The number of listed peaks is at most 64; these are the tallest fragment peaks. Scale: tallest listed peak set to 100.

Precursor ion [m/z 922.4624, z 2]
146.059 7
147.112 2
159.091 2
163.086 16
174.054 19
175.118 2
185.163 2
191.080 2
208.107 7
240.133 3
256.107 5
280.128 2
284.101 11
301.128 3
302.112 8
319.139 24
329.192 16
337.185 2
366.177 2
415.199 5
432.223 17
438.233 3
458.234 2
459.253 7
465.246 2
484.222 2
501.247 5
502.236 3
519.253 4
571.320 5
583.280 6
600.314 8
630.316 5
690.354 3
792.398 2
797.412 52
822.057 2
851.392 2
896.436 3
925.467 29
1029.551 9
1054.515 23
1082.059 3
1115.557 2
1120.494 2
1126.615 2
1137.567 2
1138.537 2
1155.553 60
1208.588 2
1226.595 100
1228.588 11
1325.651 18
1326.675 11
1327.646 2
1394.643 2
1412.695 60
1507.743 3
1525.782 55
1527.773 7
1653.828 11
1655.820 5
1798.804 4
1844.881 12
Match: W[Trp->Kynurenin]QLSVATEQPELEGPR
How sure: fairly high, 90%
Alternative assignments: -
Mods: oxidation to kynurenine on W1 | Formula: C80H126N22O28 | Mass error: -0.5 ppm | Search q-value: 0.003 | From protein: Nucleolar RNA helicase 2 (DDX21, Q9NR30) | Taxon: Homo sapiens | Observed mass: 1842.910 Da
Ion assignments:
146.059 7 n/a
147.112 2 n/a
159.091 2 immonium W
163.086 16 a1+
174.054 19 n/a
175.118 2 y1+
185.163 2 n/a
191.080 2 n/a
208.107 7 n/a
240.133 3 n/a
256.107 5 n/a
280.128 2 n/a
284.101 11 n/a
301.128 3 b2-H2O+
302.112 8 b2-NH3+
319.139 24 b2+
329.192 16 y3+
337.185 2 n/a
366.177 2 n/a
415.199 5 b3-NH3+
432.223 17 b3+
438.233 3 n/a
458.234 2 y4+
459.253 7 n/a
465.246 2 n/a
484.222 2 n/a
501.247 5 b4-H2O+
502.236 3 n/a
519.253 4 b4+
571.320 5 y5+
583.280 6 n/a
600.314 8 b5-H2O+
630.316 5 n/a
690.354 3 n/a
792.398 2 n/a
797.412 52 y7+
822.057 2 n/a
851.392 2 n/a
896.436 3 n/a
925.467 29 y8+
1029.551 9 n/a
1054.515 23 y9+
1082.059 3 n/a
1115.557 2 n/a
1120.494 2 n/a
1126.615 2 n/a
1137.567 2 n/a
1138.537 2 y10-NH3+
1155.553 60 y10+
1208.588 2 y11-H2O+
1226.595 100 y11+
1228.588 11 n/a
1325.651 18 y12+
1326.675 11 n/a
1327.646 2 n/a
1394.643 2 n/a
1412.695 60 y13+
1507.743 3 n/a
1525.782 55 y14+
1527.773 7 n/a
1653.828 11 y15+
1655.820 5 n/a
1798.804 4 n/a
1844.881 12 n/a

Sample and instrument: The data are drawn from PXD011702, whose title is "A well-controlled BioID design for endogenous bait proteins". Sample species: Homo sapiens. The study develops a BioID proximity-labelling design for endogenous p53 in which a T2A-BirA* module is knocked into the TP53 locus and a base editor converts T2A cleavage into a p53-BirA* fusion, giving isogenic control and bait populations. Endogenous-design samples are compared with forced overexpression of p53-BirA* and parental controls by label-free quantification after doxorubicin treatment, in biological triplicate. For digestion, trypsin was used. For these measurements the instrument was Q Exactive. Peaks come from MaxQuant's processed lists, in which most multiply charged fragments are given as 1+.